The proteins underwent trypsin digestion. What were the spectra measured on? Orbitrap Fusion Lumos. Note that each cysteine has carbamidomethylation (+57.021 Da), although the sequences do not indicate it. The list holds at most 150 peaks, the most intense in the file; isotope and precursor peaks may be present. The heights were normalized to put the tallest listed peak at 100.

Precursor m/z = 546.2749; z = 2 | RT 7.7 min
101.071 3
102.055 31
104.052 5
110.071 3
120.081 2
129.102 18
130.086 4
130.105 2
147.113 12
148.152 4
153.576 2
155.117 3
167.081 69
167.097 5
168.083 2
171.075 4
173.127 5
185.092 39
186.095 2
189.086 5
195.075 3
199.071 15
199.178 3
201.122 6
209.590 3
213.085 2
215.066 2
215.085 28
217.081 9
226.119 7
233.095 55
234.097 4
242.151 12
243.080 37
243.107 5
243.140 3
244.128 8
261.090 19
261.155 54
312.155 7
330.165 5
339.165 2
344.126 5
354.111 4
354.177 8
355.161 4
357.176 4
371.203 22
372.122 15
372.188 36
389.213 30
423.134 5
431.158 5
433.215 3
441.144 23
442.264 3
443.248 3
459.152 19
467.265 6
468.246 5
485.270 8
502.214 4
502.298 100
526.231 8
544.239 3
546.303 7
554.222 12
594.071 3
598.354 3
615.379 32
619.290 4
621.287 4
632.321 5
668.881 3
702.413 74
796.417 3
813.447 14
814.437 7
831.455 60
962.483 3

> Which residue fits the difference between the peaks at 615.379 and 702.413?
A difference of 87.034 is observed; it matches serine (S), residue mass 87.032.

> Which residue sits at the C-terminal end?
K, lysine.

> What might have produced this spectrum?
#1 EMESILQNK [near certain]

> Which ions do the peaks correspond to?
101.07 (Imm-Q) | 102.06 (a1) | 104.05 (Imm-M) | 129.10 (y1-H2O) | 130.09 (y1-NH3) | 130.11 (y1-H2O M+1) | 147.11 (y1) | 173.13 (internal SI-CO) | 189.09 (internal ES-CO) | 199.07 (internal ES-H2O) | 201.12 (internal SI) | 217.08 (internal ES) | 233.10 (a2) | 234.10 (a2 M+1) | 242.15 (internal LQ) | 243.08 (b2-H2O) | 243.11 (internal QN) | 243.14 (y4-NH3++) | 244.13 (y2-NH3) | 261.09 (b2) | 261.16 (y2) | 312.16 (internal ESI-H2O) | 330.17 (internal ESI) | 371.20 (y3-H2O) | 372.12 (b3-H2O) | 372.19 (y3-NH3) | 389.21 (y3) | 442.26 (internal SILQ) | 443.25 (internal ESIL) | 459.15 (b4-H2O) | 485.27 (y4-NH3) | 502.30 (y4) | 598.35 (y5-NH3) | 615.38 (y5) | 702.41 (y6) | 813.45 (y7-H2O) | 831.46 (y7)

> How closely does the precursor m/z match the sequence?
The error is +2.2 ppm, given a calculated m/z of 546.2737.

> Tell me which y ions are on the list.
y1, y2, y3, y4, y5, y6 and y7.

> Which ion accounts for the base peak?
Ion: y4. m/z: 502.298. Corresponds to the last 4 residues (LQNK), charge 1+.

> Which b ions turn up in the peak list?
b2.